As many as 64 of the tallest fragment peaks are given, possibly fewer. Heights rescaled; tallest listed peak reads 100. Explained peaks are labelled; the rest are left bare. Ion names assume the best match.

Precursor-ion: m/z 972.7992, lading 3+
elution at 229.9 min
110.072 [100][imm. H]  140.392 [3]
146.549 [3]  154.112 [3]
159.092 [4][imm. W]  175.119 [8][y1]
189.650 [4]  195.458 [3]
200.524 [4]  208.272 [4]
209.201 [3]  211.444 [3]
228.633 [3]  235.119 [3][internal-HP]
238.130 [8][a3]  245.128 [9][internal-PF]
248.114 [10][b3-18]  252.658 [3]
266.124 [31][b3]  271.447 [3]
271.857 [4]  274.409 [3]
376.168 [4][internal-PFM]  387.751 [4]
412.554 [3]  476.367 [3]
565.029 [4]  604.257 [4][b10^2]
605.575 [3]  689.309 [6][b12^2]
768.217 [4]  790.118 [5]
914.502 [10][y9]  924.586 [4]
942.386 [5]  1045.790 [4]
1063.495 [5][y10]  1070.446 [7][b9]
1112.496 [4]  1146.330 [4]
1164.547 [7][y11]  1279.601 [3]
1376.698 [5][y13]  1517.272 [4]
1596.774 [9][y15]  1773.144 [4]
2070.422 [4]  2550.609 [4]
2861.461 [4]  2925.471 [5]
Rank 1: AGHPFMWNEHLGYVLTC(mmts)PSNLGTGLR
Probability: 90%
Modified residues: methylthio (MMTS) blocking on C17
Formula: C130H194N36O35S3
Theoretical neutral mass: 2915.3669 Da
From protein: Creatine kinase M-type (CKM, P00563)
Residues whose order the peaks leave open: A1-H3, P4-E9, V14-L15, P18-L25

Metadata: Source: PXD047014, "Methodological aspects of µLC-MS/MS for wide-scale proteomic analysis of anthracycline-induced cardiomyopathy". The sample was taken from Oryctolagus cuniculus. The study tests whether microflow LC-MS/MS can replace nanoflow LC-MS/MS for deep TMT-based proteomics, applied to rabbit left ventricular myocardium from severe daunorubicin-induced cardiomyopathy. Three daunorubicin-treated and three saline control rabbits were TMT-labelled, pooled, and analysed after 1D or 2D (high-pH fractionation) separation. Recorded for this sample: strain: New Zealand White; material: left ventricular myocardium; tmt channels: daunorubicin-treated and saline control, 3 animals each. For digestion, trypsin was used. Instrument used: Q Exactive. Fragmentation used: HCD.